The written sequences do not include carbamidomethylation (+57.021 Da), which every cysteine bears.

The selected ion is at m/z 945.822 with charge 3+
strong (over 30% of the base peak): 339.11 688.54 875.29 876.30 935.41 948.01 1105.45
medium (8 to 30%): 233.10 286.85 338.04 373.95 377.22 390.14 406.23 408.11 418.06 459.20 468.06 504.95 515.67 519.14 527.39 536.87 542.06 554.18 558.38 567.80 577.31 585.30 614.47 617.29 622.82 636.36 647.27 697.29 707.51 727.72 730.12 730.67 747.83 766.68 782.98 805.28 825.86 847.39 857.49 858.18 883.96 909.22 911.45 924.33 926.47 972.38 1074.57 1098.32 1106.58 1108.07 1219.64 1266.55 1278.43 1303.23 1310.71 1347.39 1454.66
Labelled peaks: 377.22 is y3+ +TEK | 339.11 is y6++ +SLV | 935.41 is y9+ +GTT | 1105.45 is y11+ +GI | 924.33 is y17++ | 1266.55 is y23++ | 418.06 is b3+ +[Acetyl]-M[Oxidation]NN | 519.14 is b4+ +T | 875.29 is b7+ +ENL | 459.20 is y4-NH3+ | 1098.32 is b9-H2O+ | 390.14 is a3+ | 1106.58 is y11+ isotope
Putative peptide: [Acetyl]-M[Oxidation]NNTENLLQQLLM[Oxidation]IGIGTTSLVTEK
Conf.: 90%
PTMs: acetylation on the N-terminus, oxidation on M1 and oxidation on M13
Chemical formula: C120H207N31O43S2
Calculated mass: 2834.4405 Da
Matched intensity: 25%
Cleavages seen: 9 of 24
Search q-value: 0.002
Neutral mass: 2834.444 Da

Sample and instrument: Source organism: Trichodesmium erythraeum IMS101. Sample conditions: strain: IMS101. Proteolysis was carried out with trypsin. Instrument used: Orbitrap Fusion. Fragments were measured at unit resolution, so match them within 0.5 m/z.